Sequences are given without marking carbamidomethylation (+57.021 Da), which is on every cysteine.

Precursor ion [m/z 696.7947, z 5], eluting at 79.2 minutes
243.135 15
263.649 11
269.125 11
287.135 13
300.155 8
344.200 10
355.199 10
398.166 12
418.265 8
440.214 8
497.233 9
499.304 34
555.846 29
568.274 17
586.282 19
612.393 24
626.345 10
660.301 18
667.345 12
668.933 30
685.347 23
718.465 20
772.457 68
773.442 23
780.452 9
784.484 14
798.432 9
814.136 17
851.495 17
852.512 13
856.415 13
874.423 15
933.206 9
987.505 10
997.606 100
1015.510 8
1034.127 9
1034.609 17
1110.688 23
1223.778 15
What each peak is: 997.606 [y9], 772.457 [y7], 499.304 [y9^2], 668.933 [y12^2], 555.846 [y10^2], 612.393 [y11^2], 1110.688 [y10], 685.347 [b7], 718.465 [y13^2], 586.282 [b6], 660.301 [int PFKGDD], 814.136 [y22^3], 568.274 [b6-H2O], 1223.778 [y11], 243.135 [int IE], 287.135 [int GTQ], 667.345 [b7-H2O], 269.125 [int GTQ-H2O], 355.199 [int KPE], 344.200 [int MVL], 798.432 [b8], 300.155 [b3], 418.265 [y4], 440.214 [b5-H2O]
First choice: VAEGTQVIELPFKGDDITMVLILPKPEKSLAK [90%]
Mods: none; Molecular formula: C159H267N37O47S; Error: +0.3 ppm; Share of listed intensity explained: 73%; Cleavages seen: 12 of 31; Source protein: Antithrombin-III (SERPINC1, A0A9L0S3J2); Organism: Equus caballus; Measured neutral mass: 3478.937 Da

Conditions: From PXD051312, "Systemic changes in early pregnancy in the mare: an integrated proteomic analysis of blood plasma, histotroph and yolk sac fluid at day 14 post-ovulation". The biological source of the sample is Equus caballus. Conditions of this sample: health: non-pregnant; time: day 14 post-ovulation. Protease for the digest: trypsin. Fragmentation type: HCD.